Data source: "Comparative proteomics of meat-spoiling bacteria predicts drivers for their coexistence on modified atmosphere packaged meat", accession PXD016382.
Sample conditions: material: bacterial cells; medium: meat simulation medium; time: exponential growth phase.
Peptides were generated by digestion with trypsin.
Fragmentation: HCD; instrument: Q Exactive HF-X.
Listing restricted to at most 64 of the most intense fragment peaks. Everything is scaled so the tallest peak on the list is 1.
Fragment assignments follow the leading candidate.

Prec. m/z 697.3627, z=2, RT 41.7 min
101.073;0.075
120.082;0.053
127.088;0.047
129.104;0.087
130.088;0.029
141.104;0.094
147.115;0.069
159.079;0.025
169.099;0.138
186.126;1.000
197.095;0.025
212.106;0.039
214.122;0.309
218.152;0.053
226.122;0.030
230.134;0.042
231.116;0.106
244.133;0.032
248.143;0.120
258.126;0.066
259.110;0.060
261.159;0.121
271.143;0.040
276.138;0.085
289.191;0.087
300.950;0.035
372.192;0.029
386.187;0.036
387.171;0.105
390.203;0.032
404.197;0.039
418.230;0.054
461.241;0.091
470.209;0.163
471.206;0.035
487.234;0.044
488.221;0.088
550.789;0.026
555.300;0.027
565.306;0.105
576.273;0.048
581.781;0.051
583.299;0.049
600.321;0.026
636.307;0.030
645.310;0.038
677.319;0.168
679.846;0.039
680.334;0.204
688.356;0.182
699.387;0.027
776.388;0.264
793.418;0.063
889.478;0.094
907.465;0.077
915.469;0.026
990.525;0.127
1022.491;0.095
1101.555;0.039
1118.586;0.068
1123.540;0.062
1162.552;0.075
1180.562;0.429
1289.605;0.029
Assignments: 147.115 (y1), 261.159 (y2), 390.203 (y3), 461.241 (y4), 576.273 (y5), 677.319 (y6), 776.388 (y7), 889.478 (y8), 990.525 (y9), 1118.586 (y10), 276.138 (b2), 404.197 (b3), 129.104 (y1-H2O), 130.088 (y1-NH3), 244.133 (y2-NH3), 372.192 (y3-H2O), 1101.555 (y10-NH3), 550.789 (y10-H2O^2), 258.126 (b2-H2O), 259.110 (b2-NH3), 386.187 (b3-H2O), 387.171 (b3-NH3), 487.234 (b4-H2O), 488.221 (b4-NH3), 600.321 (b5-H2O), 699.387 (b6-H2O), 915.469 (b8-H2O), 101.073 (a1), 248.143 (a2), 688.356 (parent-H2O^2), 120.082 (F immonium)
Peptide call: QFQTIVTDAENK 0.99
Chemical formula: C60H96N16O22 | Backbone bonds with an ion: 10 of 11 | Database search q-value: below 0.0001 | Order not shown by the fragments: Q1-F2
Another precursor seems to contribute: NVGTDNIDFEAAK/2 at m/z 697.34, with 214.122 (b2), 218.152 (y2), 271.143 (b3), 289.191 (y3), 565.306 (y5), 680.334 (y6), 793.418 (y7), 907.465 (y8), 1022.491 (y9), 1123.540 (y10), 1180.562 (y11)